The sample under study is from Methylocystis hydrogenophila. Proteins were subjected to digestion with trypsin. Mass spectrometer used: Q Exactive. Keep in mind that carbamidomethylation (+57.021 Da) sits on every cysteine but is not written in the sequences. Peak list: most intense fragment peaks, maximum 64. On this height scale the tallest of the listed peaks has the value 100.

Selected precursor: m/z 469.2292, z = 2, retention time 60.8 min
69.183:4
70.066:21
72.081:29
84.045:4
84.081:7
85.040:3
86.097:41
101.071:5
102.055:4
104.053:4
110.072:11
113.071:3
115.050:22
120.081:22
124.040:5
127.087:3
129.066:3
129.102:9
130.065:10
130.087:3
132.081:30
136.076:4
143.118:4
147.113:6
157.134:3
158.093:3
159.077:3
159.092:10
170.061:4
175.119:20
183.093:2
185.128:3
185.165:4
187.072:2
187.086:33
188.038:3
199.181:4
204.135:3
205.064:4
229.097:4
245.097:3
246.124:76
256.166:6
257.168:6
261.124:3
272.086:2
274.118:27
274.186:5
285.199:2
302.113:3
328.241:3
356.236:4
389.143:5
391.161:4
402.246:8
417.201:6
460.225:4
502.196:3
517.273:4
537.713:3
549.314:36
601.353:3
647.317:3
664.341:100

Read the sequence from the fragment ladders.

The neutral mass is 936.444 Da for the 2+ precursor at m/z 469.2292.

y series, read from the C-terminus, starting from water plus a proton (19.018):
y1 175.119: +156.101 = R
y2 274.186: +99.067 = V
y3 402.246: +128.060 = Q
y4 549.314: +147.068 = F
y5 664.341: +115.027 = D
Interval from the last y ion to the full peptide (MH+): 273.11 = possibly C(+57.02) + L/I, or S + W (order not shown)

Reading from the N-terminal end, the b series starts at a proton (1.007):
b2 274.118: +273.111 = possibly C(+57.02) + L/I, or S + W (order not shown)
b3 389.143: +115.025 = D

Reading, N- to C-terminus: {273.111}DFQVR (unresolved stretches are given as masses).

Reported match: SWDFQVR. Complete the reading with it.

273.111 Da is SW, whose residues add up to 273.111.
Calculated mass 936.445 Da; observed 936.444 Da.

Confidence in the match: 98%
Annotation:
y1 175.119
y2 274.186
y3 402.246
y4 549.314
y5 664.341
b2 274.118
b3 389.143
y1-17 158.093
y5-17 647.317
y6-17^2 417.201
a2 246.124
p-18^2 460.225
WD internal 302.113
DFQ internal 391.161
imm V 72.081
imm Q-17 84.045
imm Q 101.071
imm F 120.081
imm W 159.092